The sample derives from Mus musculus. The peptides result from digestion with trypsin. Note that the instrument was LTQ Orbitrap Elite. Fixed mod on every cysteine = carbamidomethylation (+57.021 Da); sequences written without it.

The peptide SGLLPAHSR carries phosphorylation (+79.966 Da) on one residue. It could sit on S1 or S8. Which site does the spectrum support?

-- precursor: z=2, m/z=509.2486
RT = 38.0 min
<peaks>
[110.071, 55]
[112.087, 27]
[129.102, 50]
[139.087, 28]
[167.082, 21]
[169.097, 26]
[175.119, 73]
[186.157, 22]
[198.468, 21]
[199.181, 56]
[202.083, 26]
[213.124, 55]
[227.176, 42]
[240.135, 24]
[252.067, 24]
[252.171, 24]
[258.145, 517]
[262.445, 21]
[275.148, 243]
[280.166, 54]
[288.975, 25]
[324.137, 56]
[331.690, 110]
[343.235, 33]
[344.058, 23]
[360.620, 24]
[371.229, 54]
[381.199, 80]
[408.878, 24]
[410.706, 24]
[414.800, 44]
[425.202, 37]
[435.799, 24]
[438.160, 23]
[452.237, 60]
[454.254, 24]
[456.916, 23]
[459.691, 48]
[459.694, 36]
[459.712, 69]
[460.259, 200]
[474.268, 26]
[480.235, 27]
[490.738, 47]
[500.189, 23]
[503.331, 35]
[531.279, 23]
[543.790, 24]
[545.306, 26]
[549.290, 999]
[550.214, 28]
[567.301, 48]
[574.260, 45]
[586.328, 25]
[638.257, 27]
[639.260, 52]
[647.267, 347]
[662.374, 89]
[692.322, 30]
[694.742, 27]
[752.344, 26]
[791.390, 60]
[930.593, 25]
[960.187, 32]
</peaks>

It is on S8, making the peptide SGLLPAHS[+79.9663]R. b3 at 258.145, y5^2+ at 324.137 and y5 at 647.267 will fit S8 but will not fit S1.

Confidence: secure, 99%
Fragment assignments:
110.071 imm H
112.087 imm R-17
169.097 internal PA
175.119 y1
199.181 internal LL-28
227.176 internal LL
240.135 b3-18
258.145 b3
275.148 y5-98^2+
324.137 y5^2+
331.690 y6-98^2+
343.235 a4
371.229 b4
381.199 y3-98
452.237 y4-98
460.259 precursor-98^2+
549.290 y5-98
550.214 y4
647.267 y5
662.374 y6-98